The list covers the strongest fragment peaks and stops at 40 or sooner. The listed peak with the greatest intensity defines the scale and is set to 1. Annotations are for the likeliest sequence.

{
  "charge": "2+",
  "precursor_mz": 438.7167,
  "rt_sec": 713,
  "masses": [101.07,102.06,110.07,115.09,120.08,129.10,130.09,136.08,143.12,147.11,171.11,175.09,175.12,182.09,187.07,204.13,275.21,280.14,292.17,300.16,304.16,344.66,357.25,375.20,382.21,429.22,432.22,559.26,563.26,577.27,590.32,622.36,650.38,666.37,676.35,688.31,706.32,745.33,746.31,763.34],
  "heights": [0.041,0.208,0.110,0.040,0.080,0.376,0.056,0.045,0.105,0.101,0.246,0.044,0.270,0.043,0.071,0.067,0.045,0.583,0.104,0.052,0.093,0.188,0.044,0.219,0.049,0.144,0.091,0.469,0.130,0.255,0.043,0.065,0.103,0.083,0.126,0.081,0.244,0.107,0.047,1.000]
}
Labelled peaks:
* 763.34 = y6
* 280.14 = y4-H2O++
* 559.26 = y4-H2O
* 175.12 = y1
* 577.27 = y4
* 171.11 = b2
* 706.32 = y5
* 375.20 = y3
* 102.06 = immonium E
* 344.66 = y5-H2O++
* 745.33 = y6-H2O
* 143.12 = a2
* 304.16 = y2
* 688.31 = y5-H2O
* 187.07 = GE internal
* 300.16 = b3
* 746.31 = y6-NH3
Peptide call: LGEW(ox)AER
Certainty: fairly confident
Modified residues: oxidation on W4 | Elemental formula: C38H57N11O13 | Calculated monoisotopic mass: 875.4137 Da | Precursor error: +5.8 ppm | Matched intensity: 68% | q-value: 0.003 | Source protein: Sulfite reductase, dissimilatory-type subunit beta (dsvB, P45575) | Taxon: Nitratidesulfovibrio vulgaris

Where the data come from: The study's record names Nitratidesulfovibrio vulgaris str. Hildenborough and Methanococcus maripaludis S2. Experimental condition: material: whole cells; medium: CCMA medium, anaerobic, 37 °C; time: stationary phase. Cleavage enzyme: trypsin. Instrument: Orbitrap Exploris 480; fragmentation: HCD.